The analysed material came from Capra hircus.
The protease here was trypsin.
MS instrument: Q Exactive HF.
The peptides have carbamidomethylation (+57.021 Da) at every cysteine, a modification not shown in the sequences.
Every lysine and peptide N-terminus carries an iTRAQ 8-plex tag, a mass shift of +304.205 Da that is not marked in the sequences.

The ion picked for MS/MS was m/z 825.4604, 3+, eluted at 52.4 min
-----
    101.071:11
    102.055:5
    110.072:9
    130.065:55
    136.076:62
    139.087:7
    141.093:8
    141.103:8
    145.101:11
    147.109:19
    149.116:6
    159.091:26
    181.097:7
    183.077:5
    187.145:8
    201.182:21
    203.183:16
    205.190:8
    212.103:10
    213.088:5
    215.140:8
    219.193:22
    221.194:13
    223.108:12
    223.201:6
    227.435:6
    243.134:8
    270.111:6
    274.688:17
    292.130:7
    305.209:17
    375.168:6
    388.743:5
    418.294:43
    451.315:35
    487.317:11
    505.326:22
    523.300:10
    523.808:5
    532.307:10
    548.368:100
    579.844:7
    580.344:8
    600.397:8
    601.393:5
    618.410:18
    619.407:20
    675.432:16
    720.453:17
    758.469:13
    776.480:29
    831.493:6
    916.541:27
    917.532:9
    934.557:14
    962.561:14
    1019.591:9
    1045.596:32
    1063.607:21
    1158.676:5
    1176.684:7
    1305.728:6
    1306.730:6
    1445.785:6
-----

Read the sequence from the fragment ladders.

Since the precursor at m/z 825.4604 has charge 3+, its neutral mass is 2473.359 Da.

y ions: C-terminus first, starting mass water plus a proton (19.018):
y1 451.315: +432.297 = K(+304.21)
y2 548.368: +97.053 = P
y3 619.407: +71.039 = A
y4 720.453: +101.046 = T
Subtracting the last y ion from MH+: 1753.91 = residues not identified by this step

b ions: N-terminus first, starting mass one proton (1.007):
b1 418.294: +417.287 = L/I with the terminal +304.21
b2 505.326: +87.032 = S
b3 618.410: +113.084 = L/I
b4 675.432: +57.022 = G
b5 776.480: +101.048 = T
b6 962.561: +186.081 = W
b7 1063.607: +101.046 = T
b8 1176.684: +113.077 = L/I
b9 1305.728: +129.044 = E

The complement of y 720.453 lies 449.19 from b 1305.728: residues not identified by this step

Reading, N- to C-terminus: LSLGTWTLE(449.19 Da)TAPK (unresolved stretches are given as masses). Any L could be I.

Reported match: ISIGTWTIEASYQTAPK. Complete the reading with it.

449.19 Da is ASYQ, whose residues add up to 449.191.
Total: 2473.368 Da calculated, 2473.359 Da from the precursor.

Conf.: almost certain, 99%
Interpreted peaks: y2 (548.368) | imm. Y (136.076) | b1 (418.294) | y1 (451.315) | b7-H2O (1045.596) | b5 (776.480) | imm. W (159.091) | b2 (505.326) | b7 (1063.607) | y3 (619.407) | b3 (618.410) | intact tag (305.209) | y4 (720.453) | y2 2+ (274.688) | b4 (675.432) | b6 (962.561) | a6 (934.557) | b5-H2O (758.469) | imm. Q (101.071) | b2-H2O (487.317) | int TI-CO (187.145) | int IE (243.134) | int TI (215.140) | b3-H2O (600.397) | int YQ (292.130) | b8 (1176.684) | y5-NH3 (831.493) | b9 13C (1306.730) | b9 (1305.728) | b11-H2O (1445.785) | y3-H2O (601.393) | imm. E (102.055) | b8-H2O (1158.676)